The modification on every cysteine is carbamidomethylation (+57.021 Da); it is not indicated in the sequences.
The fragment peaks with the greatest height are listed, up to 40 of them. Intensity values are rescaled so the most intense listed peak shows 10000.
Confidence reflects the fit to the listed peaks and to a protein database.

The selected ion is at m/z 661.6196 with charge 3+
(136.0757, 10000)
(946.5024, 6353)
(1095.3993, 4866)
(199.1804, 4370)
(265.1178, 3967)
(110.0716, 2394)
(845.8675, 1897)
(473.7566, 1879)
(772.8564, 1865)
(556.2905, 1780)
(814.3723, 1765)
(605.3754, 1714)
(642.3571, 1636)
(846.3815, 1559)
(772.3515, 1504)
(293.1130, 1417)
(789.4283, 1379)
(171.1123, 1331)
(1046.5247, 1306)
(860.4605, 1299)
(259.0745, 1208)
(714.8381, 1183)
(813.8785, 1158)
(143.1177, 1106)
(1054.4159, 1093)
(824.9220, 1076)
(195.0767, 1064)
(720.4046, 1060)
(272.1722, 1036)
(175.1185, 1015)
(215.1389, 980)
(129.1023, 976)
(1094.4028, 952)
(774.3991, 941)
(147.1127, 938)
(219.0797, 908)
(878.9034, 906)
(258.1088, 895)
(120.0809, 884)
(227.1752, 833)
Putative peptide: YEM[Oxidation]DDTEHPEDGIFIR (confidence 0.90)
Molecular formula: C85H123N21O32S
Mass error: +0.3 ppm
Intensity explained: 53%
Organism: Homo sapiens
Observed mass: 1981.837 Da
Order not shown by the fragments: Y1-E2, D5-H8, P9-E10, G12-I15
What each peak is: 175.1185 y1, 605.3754 y5, 720.4046 y6, 946.5024 y8, 473.7566 y8^2, 714.8381 y12^2, 772.3515 y13^2, 845.8675 y14^2, 293.1130 b2, 265.1178 a2, 143.1177 GI-CO internal, 171.1123 GI internal, 110.0716 Imm-H, 120.0809 Imm-F, 136.0757 Imm-Y, 772.8564 y13^2+i

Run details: Organism: Homo sapiens. Experimental condition: method: Q Exactive, LC-MS/MS. Fragmentation by HCD.